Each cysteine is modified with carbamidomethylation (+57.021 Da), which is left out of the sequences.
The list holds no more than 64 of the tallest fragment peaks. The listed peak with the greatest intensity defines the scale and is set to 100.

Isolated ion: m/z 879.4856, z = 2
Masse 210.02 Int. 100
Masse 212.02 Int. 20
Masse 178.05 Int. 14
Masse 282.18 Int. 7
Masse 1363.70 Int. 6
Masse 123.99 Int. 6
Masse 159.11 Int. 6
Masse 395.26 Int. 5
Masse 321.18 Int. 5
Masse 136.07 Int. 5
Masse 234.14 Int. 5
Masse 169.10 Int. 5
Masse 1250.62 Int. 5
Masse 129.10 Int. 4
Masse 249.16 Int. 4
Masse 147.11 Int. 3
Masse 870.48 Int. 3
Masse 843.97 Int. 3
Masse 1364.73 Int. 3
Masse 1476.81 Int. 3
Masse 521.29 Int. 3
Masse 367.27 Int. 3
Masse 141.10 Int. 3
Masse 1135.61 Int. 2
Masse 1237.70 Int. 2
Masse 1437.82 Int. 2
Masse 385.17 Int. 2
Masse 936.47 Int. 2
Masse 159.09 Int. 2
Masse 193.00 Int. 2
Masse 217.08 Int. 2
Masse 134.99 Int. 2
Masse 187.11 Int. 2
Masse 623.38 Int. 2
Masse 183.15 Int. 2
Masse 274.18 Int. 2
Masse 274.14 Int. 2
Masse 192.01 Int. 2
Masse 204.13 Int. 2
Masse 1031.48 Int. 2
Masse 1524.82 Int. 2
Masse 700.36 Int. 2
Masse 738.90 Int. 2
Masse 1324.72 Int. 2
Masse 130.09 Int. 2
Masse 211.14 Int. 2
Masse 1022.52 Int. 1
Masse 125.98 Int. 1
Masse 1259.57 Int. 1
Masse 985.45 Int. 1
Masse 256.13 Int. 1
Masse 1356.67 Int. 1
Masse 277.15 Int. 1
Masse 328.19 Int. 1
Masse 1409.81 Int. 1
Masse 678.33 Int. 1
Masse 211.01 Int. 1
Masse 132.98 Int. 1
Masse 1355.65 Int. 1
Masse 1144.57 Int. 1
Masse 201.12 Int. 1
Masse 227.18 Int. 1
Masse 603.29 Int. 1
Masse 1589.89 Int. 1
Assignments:
129.10 → y1-18
130.09 → y1-17
141.10 → a2
147.11 → y1
169.10 → b2
234.14 → y2
282.18 → b3
321.18 → y3
367.27 → a4
395.26 → b4
521.29 → y5
623.38 → b6
738.90 → y13^2+
843.97 → y15^2+
870.48 → precursor-18^2+
1022.52 → y9
1135.61 → y10
1237.70 → b11
1250.62 → y11
1324.72 → b12
1363.70 → y12
1409.81 → a13
1437.82 → b13
1476.81 → y13
1524.82 → b14
1589.89 → y14
Interpretation: APIIIDLSREESLSSK
Reliability: 99%
Modifications: none; Theoretical neutral mass: 1756.9571 Da; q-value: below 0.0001

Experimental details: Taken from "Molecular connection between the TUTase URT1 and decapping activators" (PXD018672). Sample organism: Arabidopsis thaliana. Proteolysis was carried out with trypsin.